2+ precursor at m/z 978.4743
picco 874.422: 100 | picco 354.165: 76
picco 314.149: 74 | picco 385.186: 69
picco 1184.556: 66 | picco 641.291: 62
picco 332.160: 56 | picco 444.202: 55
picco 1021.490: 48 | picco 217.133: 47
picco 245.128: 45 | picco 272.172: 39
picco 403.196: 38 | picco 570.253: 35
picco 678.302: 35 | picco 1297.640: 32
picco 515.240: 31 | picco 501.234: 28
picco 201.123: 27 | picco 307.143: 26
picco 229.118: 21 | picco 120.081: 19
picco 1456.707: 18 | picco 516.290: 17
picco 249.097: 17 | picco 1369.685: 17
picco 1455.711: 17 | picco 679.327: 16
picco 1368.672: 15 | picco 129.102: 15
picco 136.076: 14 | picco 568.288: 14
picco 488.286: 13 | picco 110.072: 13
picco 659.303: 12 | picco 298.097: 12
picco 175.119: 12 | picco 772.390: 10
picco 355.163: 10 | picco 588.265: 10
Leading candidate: (fo)-DIPFSAIYFPVYAHC(cam)K
Probability correct: 70%
Close rivals: none
What each peak is:
- 307.143: y2
- 444.202: y3
- 515.240: y4
- 678.302: y5
- 874.422: y7
- 1021.490: y8
- 1184.556: y9
- 1297.640: y10
- 1368.672: y11
- 1455.711: y12
- 354.165: b3
- 501.234: b4
- 588.265: b5
- 659.303: b6
- 772.390: b7
- 129.102: y1-H2O
- 570.253: b5-H2O
- 641.291: b6-H2O
- 229.118: a2
- 217.133: int. PF-CO
- 245.128: int. PF
- 298.097: int. HC(cam)
- 314.149: int. PFS-H2O
- 332.160: int. PFS
- 403.196: int. PFSA
- 568.288: int. PVYAH
- 110.072: imm. H
- 120.081: imm. F
- 136.076: imm. Y
- 1369.685: y11 isotope
- 1456.707: y12 isotope

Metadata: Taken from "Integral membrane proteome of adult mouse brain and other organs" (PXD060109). Taxonomy: Mus musculus. Experimental condition: genotype: wild type; material: skeletal muscle; extract: integral membrane fraction (carbonate-extracted); time: adult. Digestion: trypsin.